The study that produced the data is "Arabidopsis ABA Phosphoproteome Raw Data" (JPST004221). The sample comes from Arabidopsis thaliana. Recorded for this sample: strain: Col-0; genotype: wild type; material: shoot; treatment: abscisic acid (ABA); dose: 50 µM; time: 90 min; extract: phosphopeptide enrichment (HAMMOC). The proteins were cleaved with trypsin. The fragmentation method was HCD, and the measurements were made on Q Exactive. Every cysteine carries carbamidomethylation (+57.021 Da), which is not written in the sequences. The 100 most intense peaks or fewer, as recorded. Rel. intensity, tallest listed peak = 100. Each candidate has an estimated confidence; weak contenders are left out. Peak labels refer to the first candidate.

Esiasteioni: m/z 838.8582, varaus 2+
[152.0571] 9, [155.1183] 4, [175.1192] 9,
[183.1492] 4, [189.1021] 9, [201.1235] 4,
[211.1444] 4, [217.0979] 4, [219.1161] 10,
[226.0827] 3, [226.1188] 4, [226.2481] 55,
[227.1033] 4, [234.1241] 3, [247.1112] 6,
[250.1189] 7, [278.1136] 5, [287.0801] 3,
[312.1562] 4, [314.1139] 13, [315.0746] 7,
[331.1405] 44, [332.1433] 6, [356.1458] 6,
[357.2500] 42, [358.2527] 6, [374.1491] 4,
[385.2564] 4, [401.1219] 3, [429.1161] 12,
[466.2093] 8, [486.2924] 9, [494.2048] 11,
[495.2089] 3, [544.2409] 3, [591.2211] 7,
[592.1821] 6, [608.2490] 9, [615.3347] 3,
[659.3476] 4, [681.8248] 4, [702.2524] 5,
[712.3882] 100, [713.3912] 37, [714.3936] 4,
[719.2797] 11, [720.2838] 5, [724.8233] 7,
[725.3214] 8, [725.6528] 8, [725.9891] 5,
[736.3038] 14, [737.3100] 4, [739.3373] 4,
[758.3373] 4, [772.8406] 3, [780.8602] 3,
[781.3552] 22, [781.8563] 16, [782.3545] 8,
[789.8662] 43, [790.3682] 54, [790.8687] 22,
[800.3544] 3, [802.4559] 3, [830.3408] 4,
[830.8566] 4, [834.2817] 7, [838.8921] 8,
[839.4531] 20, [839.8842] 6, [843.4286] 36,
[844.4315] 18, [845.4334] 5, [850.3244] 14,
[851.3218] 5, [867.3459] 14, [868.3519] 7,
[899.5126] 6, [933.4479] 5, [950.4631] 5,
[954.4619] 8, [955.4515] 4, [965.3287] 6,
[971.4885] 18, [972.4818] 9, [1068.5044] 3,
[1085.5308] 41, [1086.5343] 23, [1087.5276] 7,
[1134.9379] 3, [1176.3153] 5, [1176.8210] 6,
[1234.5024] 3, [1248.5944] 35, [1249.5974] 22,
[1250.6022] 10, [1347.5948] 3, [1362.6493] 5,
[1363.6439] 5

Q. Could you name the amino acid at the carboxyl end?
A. It is lysine (K).

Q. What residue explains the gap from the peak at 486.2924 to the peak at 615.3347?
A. The distance between the peaks is 129.0423, which fits the residue mass of glutamate (E), 129.0426.

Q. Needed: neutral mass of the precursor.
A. The m/z less the proton mass (1.00728), all multiplied by 2, is 1675.702 Da.

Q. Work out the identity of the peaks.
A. 357.2500 is y3 +PIK, 486.2924 is y4 +E, 615.3347 is y5 +E, 712.3882 is y6 +P, 843.4286 is y7 +M, 971.4885 is y8 +Q, 1085.5308 is y9 +N, 1248.5944 is y10 +Y, 1362.6493 is y11 +N, 681.8248 is y11^2, 315.0746 is b2 +S[+79.9663]F, 429.1161 is b3 +N, 592.1821 is b4 +Y, 834.2817 is b6 +NQ, 965.3287 is b7 +M, 954.4619 is y8-17, 1068.5044 is y9-17, 217.0979 is b2-98, 331.1405 is b3-98, 494.2048 is b4-98, 608.2490 is b5-98, 736.3038 is b6-98, 867.3459 is b7-98, 287.0801 is a2, 401.1219 is a3, 789.8662 is prec-98^2, 830.3408 is prec-17^2, 183.1492 is PI-28 internal, 211.1444 is PI internal, 227.1033 is PE internal, 250.1189 is NY-28 internal, 278.1136 is NY internal, 356.1458 is PEE internal, 374.1491 is NQM internal, 332.1433 is b3-98 M+1, 358.2527 is y3 M+1, 495.2089 is b4-98 M+1, 713.3912 is y6 M+1, 714.3936 is y6 M+2, 737.3100 is b6-98 M+1, 790.3682 is prec-98^2 M+1, 790.8687 is prec-98^2 M+2, 844.4315 is y7 M+1, 845.4334 is y7 M+2, 868.3519 is b7-98 M+1, 1086.5343 is y9 M+1, 1249.5974 is y10 M+1, 1250.6022 is y10 M+2, 1363.6439 is y11 M+1

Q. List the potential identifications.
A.
1) S[+79.9663]FNYNQMPEEPIK (confidence 99%)

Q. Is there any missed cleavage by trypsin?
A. Zero.

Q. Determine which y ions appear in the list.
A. y3, y4, y5, y6, y7, y8, y9, y10 and y11.

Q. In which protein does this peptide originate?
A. SNRNP25 ubiquitin-like domain-containing protein (AXX17_At4g37020, A0A178V373), residues 64 to 76; it is shared, with other genes numbering 2.